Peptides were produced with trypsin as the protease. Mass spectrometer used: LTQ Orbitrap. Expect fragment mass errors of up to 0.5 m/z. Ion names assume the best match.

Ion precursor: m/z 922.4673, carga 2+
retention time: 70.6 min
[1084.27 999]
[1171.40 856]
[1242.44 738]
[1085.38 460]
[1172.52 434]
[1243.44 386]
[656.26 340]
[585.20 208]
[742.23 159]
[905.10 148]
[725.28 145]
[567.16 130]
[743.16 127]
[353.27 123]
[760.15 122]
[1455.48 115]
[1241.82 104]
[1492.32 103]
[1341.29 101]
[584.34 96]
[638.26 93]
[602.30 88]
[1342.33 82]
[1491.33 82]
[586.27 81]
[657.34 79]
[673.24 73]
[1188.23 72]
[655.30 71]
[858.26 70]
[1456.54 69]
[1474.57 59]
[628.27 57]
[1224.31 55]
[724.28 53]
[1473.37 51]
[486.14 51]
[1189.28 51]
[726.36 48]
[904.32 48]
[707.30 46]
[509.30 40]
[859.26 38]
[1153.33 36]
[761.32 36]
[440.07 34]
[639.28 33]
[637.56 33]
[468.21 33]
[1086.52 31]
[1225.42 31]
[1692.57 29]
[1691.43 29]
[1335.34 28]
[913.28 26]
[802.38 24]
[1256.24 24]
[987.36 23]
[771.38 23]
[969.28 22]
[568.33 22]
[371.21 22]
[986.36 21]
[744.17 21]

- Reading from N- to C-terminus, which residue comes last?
  That is lysine (K).

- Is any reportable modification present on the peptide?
  Yes, the peptide bears a heavy SILAC label on K18.

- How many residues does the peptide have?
  Peptide length = 18 residues.

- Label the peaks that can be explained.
  y3 = 353.27, y5 = 509.30, y6 = 656.26, y7 = 771.38, y8 = 858.26, y9 = 987.36, y10 = 1084.27, y11 = 1171.40, y12 = 1242.44, y13 = 1341.29, y14 = 1455.48, b6 = 602.30, b7 = 673.24, b8 = 760.15, b10 = 986.36, b12 = 1188.23, b13 = 1335.34, b15 = 1491.33, b17 = 1691.43, y6-H2O = 638.26, y11-H2O = 1153.33, y12-H2O = 1224.31, b5-NH3 = 486.14, b6-NH3 = 585.20, b7-H2O = 655.30, b8-H2O = 742.23, b15-H2O = 1473.37, b15-NH3 = 1474.57, p-H2O++ = 913.28, y6 isotope = 657.34, b8 isotope = 761.32, y8 isotope = 859.26, y10 isotope = 1085.38, y11 isotope = 1172.52, b12 isotope = 1189.28, y12 isotope = 1243.44, y13 isotope = 1342.33, y14 isotope = 1456.54, b17 isotope = 1692.57

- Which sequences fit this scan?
  GPSFNVASPESDFGVSLK[+6.0201]
Certainty: confident, 99%
Alternatives: none in contention

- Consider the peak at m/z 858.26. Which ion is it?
  m/z 858.26 represents y8, namely the last 8 residues (SDFGVSLK), charge 1+.

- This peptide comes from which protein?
  AHNAK nucleoprotein (Ahnak, E9Q616), residues 5318 to 5335.

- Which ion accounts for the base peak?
  The ion y10 accounts for m/z 1084.27: the last 10 residues (PESDFGVSLK), charge 1+.